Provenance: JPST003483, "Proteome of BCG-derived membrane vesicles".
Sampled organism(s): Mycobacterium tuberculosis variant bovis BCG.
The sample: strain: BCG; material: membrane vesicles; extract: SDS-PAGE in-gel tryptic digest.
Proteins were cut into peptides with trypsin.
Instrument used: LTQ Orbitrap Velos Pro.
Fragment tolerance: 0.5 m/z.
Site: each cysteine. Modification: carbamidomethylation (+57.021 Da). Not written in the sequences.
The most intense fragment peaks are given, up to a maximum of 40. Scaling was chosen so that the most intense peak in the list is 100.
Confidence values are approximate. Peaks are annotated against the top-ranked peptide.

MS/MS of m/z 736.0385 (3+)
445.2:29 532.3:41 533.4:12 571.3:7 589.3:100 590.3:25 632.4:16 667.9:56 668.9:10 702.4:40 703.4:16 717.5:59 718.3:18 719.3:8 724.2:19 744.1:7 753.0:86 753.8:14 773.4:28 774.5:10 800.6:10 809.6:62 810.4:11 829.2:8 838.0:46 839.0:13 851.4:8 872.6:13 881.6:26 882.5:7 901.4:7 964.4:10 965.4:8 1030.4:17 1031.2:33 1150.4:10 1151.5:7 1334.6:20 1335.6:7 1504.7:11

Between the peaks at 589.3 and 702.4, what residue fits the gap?
Gap 113.1: leucine or isoleucine (L/I), residue mass 113.1.

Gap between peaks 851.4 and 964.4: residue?
The interval measures 113.0 and matches leucine or isoleucine (L/I), residue mass 113.1.

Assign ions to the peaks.
y4: 445.2
y5: 532.3
y5 isotope: 533.4
y6-H2O: 571.3
y6: 589.3
y6 isotope: 590.3
b12^2: 632.4
b13^2: 667.9
y7: 702.4
y7 isotope: 703.4
b14^2: 717.5
b15^2: 753.0
y8: 773.4
y8 isotope: 774.5
b16-H2O^2: 800.6
b16^2: 809.6
b17^2: 838.0
b8: 851.4
y9: 872.6
b18^2: 881.6
b9: 964.4
b21^2: 1030.4
b11: 1150.4
b11 isotope: 1151.5
b13: 1334.6
b13 isotope: 1335.6
b15: 1504.7

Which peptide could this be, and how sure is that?
SGETEDTMIADLAVAIGSGQIK
P(correct): 0.99

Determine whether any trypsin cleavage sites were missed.
Zero.

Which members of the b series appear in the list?
b8, b9, b11, b12, b13, b14, b15, b16, b17, b18 and b21.